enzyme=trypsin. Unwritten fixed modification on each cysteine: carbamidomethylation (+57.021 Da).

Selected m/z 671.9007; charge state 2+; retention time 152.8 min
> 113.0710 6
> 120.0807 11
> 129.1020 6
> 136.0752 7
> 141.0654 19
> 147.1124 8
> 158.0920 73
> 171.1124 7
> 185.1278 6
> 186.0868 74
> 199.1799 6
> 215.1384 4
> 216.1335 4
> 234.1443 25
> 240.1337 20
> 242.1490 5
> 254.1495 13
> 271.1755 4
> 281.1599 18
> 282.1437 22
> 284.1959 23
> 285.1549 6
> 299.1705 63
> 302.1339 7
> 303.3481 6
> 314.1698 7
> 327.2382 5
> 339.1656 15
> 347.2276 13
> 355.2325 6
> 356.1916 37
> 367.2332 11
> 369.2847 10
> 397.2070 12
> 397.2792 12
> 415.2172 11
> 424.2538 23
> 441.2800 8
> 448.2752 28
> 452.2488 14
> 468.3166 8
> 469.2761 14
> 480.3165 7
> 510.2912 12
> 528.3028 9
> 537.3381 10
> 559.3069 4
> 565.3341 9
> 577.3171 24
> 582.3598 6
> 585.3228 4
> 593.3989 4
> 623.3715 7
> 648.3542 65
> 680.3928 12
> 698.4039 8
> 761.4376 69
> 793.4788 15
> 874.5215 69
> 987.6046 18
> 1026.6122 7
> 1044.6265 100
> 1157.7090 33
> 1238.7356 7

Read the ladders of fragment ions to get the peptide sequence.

Precursor (2+) at m/z 671.9007: neutral mass 1341.787 Da.

Stepping through the y ions from the C-terminus, beginning from water plus a proton (19.018):
y1 147.1124: +128.0946 = K
y2 234.1443: +87.0319 = S
y3 347.2276: +113.0833 = L/I
y4 448.2752: +101.0476 = T
y5 577.3171: +129.0419 = E
y6 648.3542: +71.0371 = A
y7 761.4376: +113.0834 = L/I
y8 874.5215: +113.0839 = L/I
y9 987.6046: +113.0831 = L/I
y10 1044.6265: +57.0219 = G
y11 1157.7090: +113.0825 = L/I
Gap from the last y ion to MH+: 185.09 = a gap that could be A + N, or G + Q

Stepping through the b ions from the N-terminus, beginning from a proton (1.007):
b2 186.0868: +185.0795 = a gap that could be A + N, or G + Q
b3 299.1705: +113.0837 = L/I
b4 356.1916: +57.0211 = G
b5 469.2761: +113.0845 = L/I
b6 582.3598: +113.0837 = L/I

Partial sequence: {185.0795}LGLLLAETLSK. Any L could be I.

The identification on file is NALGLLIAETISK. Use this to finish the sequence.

185.0795 Da is NA, whose residues add up to 185.080.
Peptide mass: 1341.787 Da (calculated).

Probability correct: 99%
Assignments:
129.1020 → y1-H2O
147.1124 → y1
158.0920 → a2
171.1124 → internal LG
185.1278 → internal AL
186.0868 → b2
215.1384 → internal TI
216.1335 → y2-H2O
234.1443 → y2
242.1490 → internal ALG
271.1755 → a3
281.1599 → b3-H2O
282.1437 → b3-NH3
284.1959 → internal LGL
299.1705 → b3
302.1339 → internal AET
314.1698 → internal IAE
339.1656 → b4-NH3
347.2276 → y3
355.2325 → internal ALGL
356.1916 → b4
397.2792 → internal LGLL
415.2172 → internal IAET
441.2800 → a5
448.2752 → y4
452.2488 → b5-NH3
469.2761 → b5
559.3069 → y5-H2O
565.3341 → b6-NH3
577.3171 → y5
582.3598 → b6
648.3542 → y6
761.4376 → y7
874.5215 → y8
987.6046 → y9
1026.6122 → y10-H2O
1044.6265 → y10
1157.7090 → y11